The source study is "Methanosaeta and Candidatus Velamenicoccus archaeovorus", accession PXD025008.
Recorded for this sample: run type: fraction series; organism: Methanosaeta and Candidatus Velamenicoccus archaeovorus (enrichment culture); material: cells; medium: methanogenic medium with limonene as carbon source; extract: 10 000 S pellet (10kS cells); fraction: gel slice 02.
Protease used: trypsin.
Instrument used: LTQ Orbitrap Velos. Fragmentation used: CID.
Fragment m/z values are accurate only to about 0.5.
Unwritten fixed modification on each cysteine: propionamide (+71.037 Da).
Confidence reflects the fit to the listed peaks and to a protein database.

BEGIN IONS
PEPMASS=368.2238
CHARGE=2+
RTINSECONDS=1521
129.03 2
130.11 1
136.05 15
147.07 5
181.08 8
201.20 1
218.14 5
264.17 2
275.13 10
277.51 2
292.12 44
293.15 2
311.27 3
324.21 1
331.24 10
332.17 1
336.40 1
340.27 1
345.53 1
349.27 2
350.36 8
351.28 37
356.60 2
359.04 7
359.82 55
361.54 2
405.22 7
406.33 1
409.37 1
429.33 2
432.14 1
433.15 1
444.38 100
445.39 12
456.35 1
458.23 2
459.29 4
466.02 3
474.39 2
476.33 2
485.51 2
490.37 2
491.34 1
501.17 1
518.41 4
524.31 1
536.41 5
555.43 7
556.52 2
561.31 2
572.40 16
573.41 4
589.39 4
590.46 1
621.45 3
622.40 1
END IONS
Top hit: AGYLIAK
Confidence in the match: high, 98%
Mods: none; Calculated mass: 734.4327 Da; Precursor mass error: +0.5 ppm; Bond coverage: 5 of 6; Neutral mass: 734.433 Da
Fragment matches: y_1 147.07 | y_2 218.14 | y_3 331.24 | y_4 444.38 | b_2 129.03 | b_3 292.12 | b_4 405.22 | b_5 518.41 | b_6 589.39 | b_3-NH3 275.13 | a_5 490.37 | imm. Y 136.05 | b_4 iso1 406.33 | y_4 iso1 445.39 | b_6 iso1 590.46